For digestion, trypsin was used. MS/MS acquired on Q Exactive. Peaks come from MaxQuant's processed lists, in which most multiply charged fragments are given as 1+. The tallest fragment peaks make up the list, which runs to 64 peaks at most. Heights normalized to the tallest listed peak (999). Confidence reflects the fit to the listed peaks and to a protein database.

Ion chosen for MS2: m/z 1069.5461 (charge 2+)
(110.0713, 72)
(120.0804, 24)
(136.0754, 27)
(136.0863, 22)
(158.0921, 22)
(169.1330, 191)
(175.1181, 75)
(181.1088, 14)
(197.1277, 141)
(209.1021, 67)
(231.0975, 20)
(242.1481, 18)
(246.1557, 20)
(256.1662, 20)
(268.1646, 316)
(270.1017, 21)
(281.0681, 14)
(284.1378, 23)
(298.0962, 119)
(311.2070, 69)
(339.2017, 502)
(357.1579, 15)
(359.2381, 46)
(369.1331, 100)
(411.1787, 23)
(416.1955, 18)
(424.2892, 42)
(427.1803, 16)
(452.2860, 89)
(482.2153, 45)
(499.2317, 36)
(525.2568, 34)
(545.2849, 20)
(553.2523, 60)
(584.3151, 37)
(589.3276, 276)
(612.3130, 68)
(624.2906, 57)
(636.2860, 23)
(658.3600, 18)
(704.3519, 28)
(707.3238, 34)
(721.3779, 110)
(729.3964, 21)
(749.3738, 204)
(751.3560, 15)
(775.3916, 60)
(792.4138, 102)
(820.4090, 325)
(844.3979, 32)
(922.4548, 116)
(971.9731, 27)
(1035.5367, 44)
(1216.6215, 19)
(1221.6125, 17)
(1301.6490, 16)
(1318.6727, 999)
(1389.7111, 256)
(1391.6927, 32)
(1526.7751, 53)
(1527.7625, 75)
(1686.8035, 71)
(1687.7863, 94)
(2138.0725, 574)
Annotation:
mz,ion
175.12,y1 +R
246.16,y2 +A
359.24,y3 +I
589.33,y5 +TE
704.35,y6 +D
775.39,y7 +A
922.45,y8 +F
1035.54,y9 +I
1221.61,y10 +W
1318.67,y11 +P
1389.71,y12 +A
1526.78,y13 +H
1686.80,y14 +C(cam)
197.13,b2 +PV
268.16,b3 +A
339.20,b4 +A
452.29,b5 +I
612.31,b6 +C(cam)
749.37,b7 +H
820.41,b8 +A
1216.62,b11 +PWI
158.09,y1-NH3
1301.65,y11-NH3
169.13,a2
311.21,a4
424.29,a5
721.38,a7
792.41,a8
2138.07,parent
181.11,int HA-CO
209.10,int HA
231.10,int TE
242.15,int VAA
256.17,int AAI
270.10,int C(cam)H-CO
284.14,int PW
298.10,int C(cam)H
369.13,int C(cam)HA
411.18,int IC(cam)H
416.20,int AAIC(cam)
482.22,int AIC(cam)H
110.07,H immonium
120.08,F immonium
First choice: PVAAIC(cam)HAPWIFADTEIAR
Assignment confidence: 99%
Formula: C98H148N26O26S | Calculated mass: 2137.0779 Da | Mass error: -0.1 ppm | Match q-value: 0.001 | Precursor neutral mass: 2137.078 Da | Residues the ladder does not order: P1-V2, T15-E16